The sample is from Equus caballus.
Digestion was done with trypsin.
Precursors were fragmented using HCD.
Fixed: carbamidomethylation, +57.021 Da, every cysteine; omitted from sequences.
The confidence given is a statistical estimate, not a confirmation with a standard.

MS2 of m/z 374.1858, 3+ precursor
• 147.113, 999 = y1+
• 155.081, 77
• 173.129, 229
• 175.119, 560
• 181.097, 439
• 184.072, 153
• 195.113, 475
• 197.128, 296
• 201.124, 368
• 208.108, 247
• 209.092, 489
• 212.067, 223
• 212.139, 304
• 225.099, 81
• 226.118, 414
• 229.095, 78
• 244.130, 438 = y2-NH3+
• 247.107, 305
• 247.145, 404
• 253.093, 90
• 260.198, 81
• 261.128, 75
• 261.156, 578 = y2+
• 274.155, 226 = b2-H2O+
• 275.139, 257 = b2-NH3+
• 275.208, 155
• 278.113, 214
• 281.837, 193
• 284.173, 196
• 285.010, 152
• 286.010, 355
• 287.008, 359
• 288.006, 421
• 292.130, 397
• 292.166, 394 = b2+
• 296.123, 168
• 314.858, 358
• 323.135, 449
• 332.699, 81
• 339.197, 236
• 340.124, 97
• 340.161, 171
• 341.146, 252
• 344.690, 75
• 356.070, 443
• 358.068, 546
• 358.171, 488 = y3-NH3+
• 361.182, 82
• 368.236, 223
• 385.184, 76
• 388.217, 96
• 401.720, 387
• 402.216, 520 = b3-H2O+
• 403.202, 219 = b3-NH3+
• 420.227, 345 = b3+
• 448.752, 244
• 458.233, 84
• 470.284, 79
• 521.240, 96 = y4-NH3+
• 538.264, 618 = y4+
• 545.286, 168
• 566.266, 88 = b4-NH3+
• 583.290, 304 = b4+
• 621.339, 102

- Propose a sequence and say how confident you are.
  KYQYYNNK
Posterior probability: 98%

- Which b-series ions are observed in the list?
  b2, b3 and b4.

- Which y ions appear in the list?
  y1, y2 and y4.

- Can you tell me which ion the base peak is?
  m/z 147.113 = y1+; the last residue (K), charge 1+.

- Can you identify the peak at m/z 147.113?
  The ion y1+ accounts for m/z 147.113: the last residue (K), charge 1+.